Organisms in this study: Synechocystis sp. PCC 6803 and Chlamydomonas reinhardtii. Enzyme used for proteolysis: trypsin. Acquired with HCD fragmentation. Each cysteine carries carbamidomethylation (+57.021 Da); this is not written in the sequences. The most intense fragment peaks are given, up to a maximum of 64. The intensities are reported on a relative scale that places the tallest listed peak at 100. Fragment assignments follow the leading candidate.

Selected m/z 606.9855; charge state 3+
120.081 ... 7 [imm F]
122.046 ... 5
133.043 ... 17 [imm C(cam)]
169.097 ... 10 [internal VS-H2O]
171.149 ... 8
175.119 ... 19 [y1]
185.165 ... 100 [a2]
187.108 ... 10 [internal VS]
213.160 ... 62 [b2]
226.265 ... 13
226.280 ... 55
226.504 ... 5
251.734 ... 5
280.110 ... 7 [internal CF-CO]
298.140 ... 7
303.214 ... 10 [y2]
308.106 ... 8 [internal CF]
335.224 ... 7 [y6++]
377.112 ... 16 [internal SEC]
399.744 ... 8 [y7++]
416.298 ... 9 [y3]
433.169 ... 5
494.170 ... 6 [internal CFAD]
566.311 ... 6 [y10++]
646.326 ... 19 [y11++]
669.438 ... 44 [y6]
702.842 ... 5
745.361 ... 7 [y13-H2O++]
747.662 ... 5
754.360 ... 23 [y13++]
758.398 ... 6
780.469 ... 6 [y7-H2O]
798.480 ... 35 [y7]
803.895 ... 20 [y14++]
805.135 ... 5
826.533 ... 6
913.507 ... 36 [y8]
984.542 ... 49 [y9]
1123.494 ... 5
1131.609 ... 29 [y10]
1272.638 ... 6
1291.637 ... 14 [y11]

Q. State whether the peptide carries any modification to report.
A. Nope.

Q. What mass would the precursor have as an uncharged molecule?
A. 1817.935 Da, obtained as 3 × (m/z − 1.00728).

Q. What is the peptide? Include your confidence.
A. LVVSECFADEGPVLKR (0.99)

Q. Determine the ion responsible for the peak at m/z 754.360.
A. That's y13++ at m/z 754.360, in other words the last 13 residues (SECFADEGPVLKR), charge 2+.